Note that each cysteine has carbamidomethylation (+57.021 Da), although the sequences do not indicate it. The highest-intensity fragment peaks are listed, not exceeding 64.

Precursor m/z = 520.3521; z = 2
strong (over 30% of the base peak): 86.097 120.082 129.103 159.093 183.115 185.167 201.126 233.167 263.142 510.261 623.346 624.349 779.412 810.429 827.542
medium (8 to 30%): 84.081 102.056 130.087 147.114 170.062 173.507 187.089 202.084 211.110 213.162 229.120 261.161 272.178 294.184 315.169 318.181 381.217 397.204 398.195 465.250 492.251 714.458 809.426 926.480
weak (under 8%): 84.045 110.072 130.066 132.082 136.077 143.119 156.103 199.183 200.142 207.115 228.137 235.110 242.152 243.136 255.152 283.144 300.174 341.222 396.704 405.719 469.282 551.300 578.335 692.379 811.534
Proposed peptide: VILNIQLVK
Certainty: 0.90
Modifications: none
Mass error: +9.2 ppm
Explained intensity: 22%
Bond coverage: 3 of 8
Protein: Ran-specific GTPase-activating protein 2 (YRB2, P40517)
Protein positions: 264-272
Taxon: Saccharomyces cerevisiae
Ion assignments: {"immonium Q-17": 84.045, "immonium K-17": 84.081, "immonium L/I": 86.097, "y1-18": 129.103, "y1-17": 130.087, "y1": 147.114, "a2": 185.167, "b2": 213.162, "y6": 714.458, "y7": 827.542}

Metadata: The sample derives from Saccharomyces cerevisiae. The sample: method: nano C18 LC, Orbitrap Fusion DDA, label-free. Enzyme: trypsin. Fragmentation method: HCD.